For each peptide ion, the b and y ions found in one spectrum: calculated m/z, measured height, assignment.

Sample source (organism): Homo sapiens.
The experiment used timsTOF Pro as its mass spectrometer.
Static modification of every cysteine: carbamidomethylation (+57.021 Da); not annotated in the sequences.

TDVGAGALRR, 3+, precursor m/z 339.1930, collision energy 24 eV
322.204 76 y6(2+)
350.714 100 y7(2+)
400.248 88 y8(2+)
457.762 92 y9(2+)
572.363 77 y5
643.400 80 y6
700.421 47 y7

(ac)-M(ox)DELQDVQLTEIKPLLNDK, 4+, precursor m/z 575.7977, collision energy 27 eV
376.183 66 y3
414.253 82 y7(2+)
906.458 100 b15(2+)

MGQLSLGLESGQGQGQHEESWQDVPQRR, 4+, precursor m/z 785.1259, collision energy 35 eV
278.669 50 y4(2+)
317.128 44 b3
385.717 8 y6(2+)
430.212 73 b4
459.279 49 y3
517.244 91 b5
630.328 57 b6
715.345 91 y11(2+)
783.874 100 y12(2+)
847.903 73 y13(2+)
876.414 76 y14(2+)
919.429 58 b18(2+)
968.954 26 y16(2+)
1016.508 8 b10
1061.494 68 y18(2+)
1105.010 8 y19(2+)
1169.531 54 y20(2+)

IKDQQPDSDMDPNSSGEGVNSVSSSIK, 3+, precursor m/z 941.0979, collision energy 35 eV
347.229 28 y3
434.261 42 y4
521.293 15 y5
579.758 36 b10(2+)
582.299 35 y12(2+)
613.330 23 b5
620.361 49 y6
637.272 29 b11(2+)
669.331 21 y14(2+)
707.393 17 y7
742.820 21 b13(2+)
774.879 100 y16(2+)
786.336 37 b14(2+)
821.436 41 y8
825.410 20 b7
829.852 53 b15(2+)
858.362 29 b16(2+)
912.442 28 b8
920.505 15 y9
922.884 17 b17(2+)
951.395 22 b18(2+)
977.526 25 y10
1000.929 8 b19(2+)
1027.469 24 b9
1104.982 22 y22(2+)
1106.569 11 y11
1158.510 12 b10
1163.590 19 y12
1250.622 34 y13
1273.536 3 b11
1337.654 9 y14
1354.601 24 y26(2+)

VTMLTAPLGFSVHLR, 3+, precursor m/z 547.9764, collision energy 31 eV
288.203 78 y2
408.230 52 y7(2+)
425.262 69 y3
464.772 30 y8(2+)
513.298 80 y9(2+)
524.330 64 y4
548.817 65 y10(2+)
611.362 42 y5
655.883 7 y12(2+)
758.431 100 y6
815.452 41 y7
928.536 31 y8
1025.589 37 y9
1096.626 29 y10
1197.674 81 y11
1310.758 32 y12

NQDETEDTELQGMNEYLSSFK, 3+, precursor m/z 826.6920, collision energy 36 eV
294.181 35 y2
358.136 72 b3
381.213 85 y3
468.245 85 y4
487.178 45 b4
494.243 32 y8(2+)
559.763 63 y9(2+)
581.329 100 y5
588.226 55 b5
588.274 45 y10(2+)
652.303 59 y11(2+)
708.845 45 y12(2+)
717.269 26 b6
744.393 35 y6
832.296 42 b7
873.435 85 y7
933.343 50 b8
987.478 39 y8
1062.386 25 b9
1118.519 17 y9
1175.470 17 b10
1175.540 26 y10
1303.528 31 b11
1303.599 24 y11
1360.550 13 b12

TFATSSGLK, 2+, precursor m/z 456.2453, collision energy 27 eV
260.197 57 y2
317.218 55 y3
404.250 96 y4
491.282 57 y5
592.330 100 y6
663.367 57 y7
810.436 92 y8

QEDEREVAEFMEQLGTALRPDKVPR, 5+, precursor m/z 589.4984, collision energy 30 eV
443.699 18 b7(2+)
479.217 38 b8(2+)
490.804 22 y8(2+)
499.335 22 y4
526.322 24 y9(2+)
543.739 40 b9(2+)
576.846 40 y10(2+)
605.357 59 y11(2+)
617.273 25 b10(2+)
658.279 11 b5
661.899 100 y12(2+)
711.415 18 y6
725.928 33 y13(2+)
790.449 42 y14(2+)
811.344 25 b13(2+)
886.390 16 b7
957.427 31 b8
1086.470 15 b9
1152.685 6 y10
1233.538 10 b10
1493.621 10 b12